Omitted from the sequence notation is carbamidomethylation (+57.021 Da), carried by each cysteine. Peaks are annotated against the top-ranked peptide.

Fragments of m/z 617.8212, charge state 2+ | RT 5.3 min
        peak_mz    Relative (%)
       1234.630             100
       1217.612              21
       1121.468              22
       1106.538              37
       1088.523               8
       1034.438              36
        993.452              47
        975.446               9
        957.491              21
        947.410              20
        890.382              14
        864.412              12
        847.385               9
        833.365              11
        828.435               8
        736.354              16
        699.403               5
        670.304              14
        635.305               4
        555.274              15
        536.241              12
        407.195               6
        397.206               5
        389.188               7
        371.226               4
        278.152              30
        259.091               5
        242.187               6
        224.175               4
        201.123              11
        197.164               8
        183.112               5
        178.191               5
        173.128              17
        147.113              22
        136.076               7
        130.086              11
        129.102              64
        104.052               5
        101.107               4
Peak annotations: a1 = 101.107, immonium M = 104.052, y1-H2O = 129.102, y1-NH3 = 130.086, y1 = 147.113, int TV-CO = 173.128, int TV-H2O = 183.112, int TV = 201.123, b2-H2O = 224.175, b2 = 242.187, int EE = 259.091, y2 = 278.152, b3 = 371.226, y3-H2O = 389.188, y3 = 407.195, y4 = 536.241, y5 = 635.305, b6 = 699.403, y6 = 736.354, y7-NH3 = 847.385, y7 = 864.412, b8 = 957.491, y8-H2O = 975.446, y8 = 993.452, b9 = 1088.523, y9 = 1106.538, p = 1234.630
Proposed peptides:
- KLEQTVEEMK, 99%
Molecular formula: C52H91N13O19S | Monoisotopic mass: 1233.6275 Da | Intensity explained: 72% | Bond coverage: 9 of 9 | Measured neutral mass: 1233.628 Da | Order not fixed by the main ion series: none

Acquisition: Cleavage enzyme: trypsin. The instrument used was Orbitrap Fusion Lumos.